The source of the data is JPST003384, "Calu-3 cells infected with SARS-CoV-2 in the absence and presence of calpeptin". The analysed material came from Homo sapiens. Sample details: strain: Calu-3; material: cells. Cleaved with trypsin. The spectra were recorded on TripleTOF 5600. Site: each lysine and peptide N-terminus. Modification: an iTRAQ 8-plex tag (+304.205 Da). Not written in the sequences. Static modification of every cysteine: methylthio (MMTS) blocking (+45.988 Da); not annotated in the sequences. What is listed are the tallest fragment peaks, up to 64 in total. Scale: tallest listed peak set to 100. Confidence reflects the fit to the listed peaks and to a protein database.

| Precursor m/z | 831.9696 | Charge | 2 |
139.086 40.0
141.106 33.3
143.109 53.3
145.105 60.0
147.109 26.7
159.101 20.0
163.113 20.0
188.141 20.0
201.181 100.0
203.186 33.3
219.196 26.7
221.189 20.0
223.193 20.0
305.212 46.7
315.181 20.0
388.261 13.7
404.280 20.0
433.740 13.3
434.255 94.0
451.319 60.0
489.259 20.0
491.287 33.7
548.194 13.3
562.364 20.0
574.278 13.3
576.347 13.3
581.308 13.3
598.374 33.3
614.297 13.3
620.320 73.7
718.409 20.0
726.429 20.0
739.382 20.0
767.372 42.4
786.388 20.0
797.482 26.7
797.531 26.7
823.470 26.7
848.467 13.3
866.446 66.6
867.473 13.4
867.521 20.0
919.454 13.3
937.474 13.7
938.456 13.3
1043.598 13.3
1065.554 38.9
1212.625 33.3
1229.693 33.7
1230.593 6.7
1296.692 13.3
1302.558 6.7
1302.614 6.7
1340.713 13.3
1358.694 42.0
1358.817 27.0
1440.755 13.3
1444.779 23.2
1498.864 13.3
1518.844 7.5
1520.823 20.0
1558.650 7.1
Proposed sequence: EGEFVAQFK (0.99)
Modifications: only the fixed ones | Molecular formula: C63[13C]14H119N17[15N]2O21 | Bonds covered: 6 of 8 | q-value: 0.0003 | Source protein: Proliferation-associated protein 2G4 (PA2G4, Q9UQ80) | Organism: Homo sapiens
Peak identities:
139.086 40.0 "unassigned"
141.106 33.3 "unassigned"
143.109 53.3 "unassigned"
145.105 60.0 "unassigned"
147.109 26.7 "unassigned"
159.101 20.0 "unassigned"
163.113 20.0 "unassigned"
188.141 20.0 "unassigned"
201.181 100.0 "unassigned"
203.186 33.3 "unassigned"
219.196 26.7 "unassigned"
221.189 20.0 "unassigned"
223.193 20.0 "unassigned"
305.212 46.7 "tag ion"
315.181 20.0 "unassigned"
388.261 13.7 "unassigned"
404.280 20.0 "unassigned"
433.740 13.3 "unassigned"
434.255 94.0 "b1"
451.319 60.0 "y1"
489.259 20.0 "unassigned"
491.287 33.7 "unassigned"
548.194 13.3 "unassigned"
562.364 20.0 "unassigned"
574.278 13.3 "unassigned"
576.347 13.3 "unassigned"
581.308 13.3 "unassigned"
598.374 33.3 "unassigned"
614.297 13.3 "unassigned"
620.320 73.7 "b3"
718.409 20.0 "unassigned"
726.429 20.0 "unassigned"
739.382 20.0 "unassigned"
767.372 42.4 "b4"
786.388 20.0 "unassigned"
797.482 26.7 "y4"
797.531 26.7 "unassigned"
823.470 26.7 "parent-NH3 2+"
848.467 13.3 "unassigned"
866.446 66.6 "b5"
867.473 13.4 "unassigned"
867.521 20.0 "unassigned"
919.454 13.3 "unassigned"
937.474 13.7 "unassigned"
938.456 13.3 "unassigned"
1043.598 13.3 "unassigned"
1065.554 38.9 "b7"
1212.625 33.3 "b8"
1229.693 33.7 "y8"
1230.593 6.7 "unassigned"
1296.692 13.3 "unassigned"
1302.558 6.7 "unassigned"
1302.614 6.7 "unassigned"
1340.713 13.3 "unassigned"
1358.694 42.0 "unassigned"
1358.817 27.0 "unassigned"
1440.755 13.3 "unassigned"
1444.779 23.2 "unassigned"
1498.864 13.3 "unassigned"
1518.844 7.5 "unassigned"
1520.823 20.0 "unassigned"
1558.650 7.1 "unassigned"